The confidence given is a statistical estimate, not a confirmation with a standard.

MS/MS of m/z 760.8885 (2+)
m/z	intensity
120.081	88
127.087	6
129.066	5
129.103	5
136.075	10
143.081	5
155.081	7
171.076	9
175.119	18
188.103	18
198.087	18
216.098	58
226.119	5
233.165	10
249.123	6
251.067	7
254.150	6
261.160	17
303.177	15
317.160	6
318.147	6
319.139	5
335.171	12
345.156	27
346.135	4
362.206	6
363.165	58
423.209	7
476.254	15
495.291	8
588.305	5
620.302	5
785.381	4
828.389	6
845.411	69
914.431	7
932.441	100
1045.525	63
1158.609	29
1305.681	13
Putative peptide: NTFLISPQTSEQR, 99%
Modified residues: none; Chemical formula: C65H105N19O23; Calculated monoisotopic mass: 1519.7631 Da; Cleavages seen: 8 of 12; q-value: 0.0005; Source protein: Tryptophan synthase alpha chain (trpA, A0A918PY36); Organism: Echinicola pacifica; Measured neutral mass: 1519.762 Da; Stretches of unproven order: N1-T2, P7-Q8, T9-E11
Assignments: {"y1+": 175.12, "y2+": 303.18, "y5+": 620.30, "y7+": 845.41, "y7++": 423.21, "y8+": 932.44, "y9+": 1045.53, "y10+": 1158.61, "y11+": 1305.68, "b2+": 216.10, "b3+": 363.17, "b4+": 476.25, "y7-NH3+": 828.39, "y8-H2O+": 914.43, "b2-H2O+": 198.09, "b3-H2O+": 345.16, "b3-NH3+": 346.14, "a2+": 188.10, "a3+": 335.17, "internal PQ": 226.12, "internal FL-CO": 233.17, "internal TF": 249.12, "internal FL": 261.16, "internal TFL": 362.21, "immonium F": 120.08}

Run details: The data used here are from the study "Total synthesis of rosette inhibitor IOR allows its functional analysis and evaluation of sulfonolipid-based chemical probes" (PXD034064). Peptides were produced with trypsin as the protease.